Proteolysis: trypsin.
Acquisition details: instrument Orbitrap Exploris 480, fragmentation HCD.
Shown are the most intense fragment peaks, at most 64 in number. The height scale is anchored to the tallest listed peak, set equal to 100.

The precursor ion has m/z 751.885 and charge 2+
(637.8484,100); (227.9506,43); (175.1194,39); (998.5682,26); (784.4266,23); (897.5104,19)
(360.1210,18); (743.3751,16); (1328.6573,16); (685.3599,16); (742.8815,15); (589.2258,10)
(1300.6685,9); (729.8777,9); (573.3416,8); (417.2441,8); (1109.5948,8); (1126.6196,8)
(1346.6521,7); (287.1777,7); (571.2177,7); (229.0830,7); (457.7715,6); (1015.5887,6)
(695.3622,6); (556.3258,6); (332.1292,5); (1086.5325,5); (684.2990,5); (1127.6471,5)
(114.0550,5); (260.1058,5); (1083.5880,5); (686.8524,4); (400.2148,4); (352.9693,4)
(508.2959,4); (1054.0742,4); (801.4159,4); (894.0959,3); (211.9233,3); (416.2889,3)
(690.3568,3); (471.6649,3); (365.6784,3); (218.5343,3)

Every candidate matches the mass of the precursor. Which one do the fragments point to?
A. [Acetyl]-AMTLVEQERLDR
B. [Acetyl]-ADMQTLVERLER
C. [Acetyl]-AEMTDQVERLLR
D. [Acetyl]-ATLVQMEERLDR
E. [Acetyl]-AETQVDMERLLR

Answer B: [Acetyl]-ADMQTLVERLER. Matches (b and y ions) = 4 for A, 14 for B, 4 for C, 4 for D and 4 for E.

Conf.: high, 99%
Identified fragments: y1 at 175.1194; y3 at 417.2441; y4 at 573.3416; y7++ at 457.7715; y8 at 1015.5887; y8++ at 508.2959; y10++ at 637.8484; y11++ at 695.3622; b1 at 114.0550; b2 at 229.0830; b3 at 360.1210; b5 at 589.2258; b9 at 1086.5325; b11 at 1328.6573; y3-NH3 at 400.2148; y4-NH3 at 556.3258; y5-NH3 at 685.3599; y6-NH3 at 784.4266; y7-NH3 at 897.5104; y8-NH3 at 998.5682; y9-NH3 at 1126.6196; y11-NH3++ at 686.8524; b5-H2O at 571.2177; b6-H2O at 684.2990; a3 at 332.1292; precursor-H2O++ at 742.8815; precursor-NH3++ at 743.3751; int MQ at 260.1058